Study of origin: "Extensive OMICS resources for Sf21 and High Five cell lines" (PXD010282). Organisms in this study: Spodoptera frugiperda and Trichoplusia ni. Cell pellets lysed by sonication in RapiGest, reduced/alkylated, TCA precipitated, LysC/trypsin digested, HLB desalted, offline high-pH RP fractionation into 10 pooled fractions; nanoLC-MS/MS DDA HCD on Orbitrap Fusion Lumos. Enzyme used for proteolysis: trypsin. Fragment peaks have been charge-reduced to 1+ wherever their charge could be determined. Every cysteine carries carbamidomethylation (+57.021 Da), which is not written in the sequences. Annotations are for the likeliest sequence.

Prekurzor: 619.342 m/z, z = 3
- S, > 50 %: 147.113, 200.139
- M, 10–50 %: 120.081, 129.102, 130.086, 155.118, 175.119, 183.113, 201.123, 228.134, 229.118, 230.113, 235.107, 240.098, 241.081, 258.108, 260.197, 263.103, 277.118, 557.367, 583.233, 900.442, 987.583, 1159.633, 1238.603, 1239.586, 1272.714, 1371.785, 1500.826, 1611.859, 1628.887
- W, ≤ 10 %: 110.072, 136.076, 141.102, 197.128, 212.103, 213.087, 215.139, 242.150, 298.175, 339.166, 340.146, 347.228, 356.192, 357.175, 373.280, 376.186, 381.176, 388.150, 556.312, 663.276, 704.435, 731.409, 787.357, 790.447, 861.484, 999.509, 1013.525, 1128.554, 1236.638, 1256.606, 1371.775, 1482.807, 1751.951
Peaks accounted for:
mz,ion
200.14,a2
147.11,y1
129.10,y1-H2O
1272.71,y11
130.09,y1-NH3
260.20,y2
1159.63,y10
987.58,y8
258.11,int. QE
1611.86,y14-NH3
228.13,b2
1500.83,y13
201.12,int. EV-CO
1371.79,y12
1628.89,y14
229.12,int. EV
240.10,int. QE-H2O
230.11,int. QE-CO
357.18,int. QEV
215.14,int. LT
1482.81,y13-H2O
339.17,b3-NH3
242.15,int. LQ
356.19,b3
373.28,y3
197.13,int. LT-H2O
Best hit: NLQEVLGDDRLTEILK
Posterior probability: 0.99
Runners-up: nothing close
Modifications: none
Chemical formula: C80H138N22O28
Calculated monoisotopic mass: 1855.0051 Da
Explained intensity: 56%
Bonds covered: 9 of 15
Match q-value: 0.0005
Protein match: Tyrosine--tRNA ligase (LOC126913064, A0A2H1V1Y3)
Order not fixed by the main ion series: N1-L2, G7-D8, D9-E13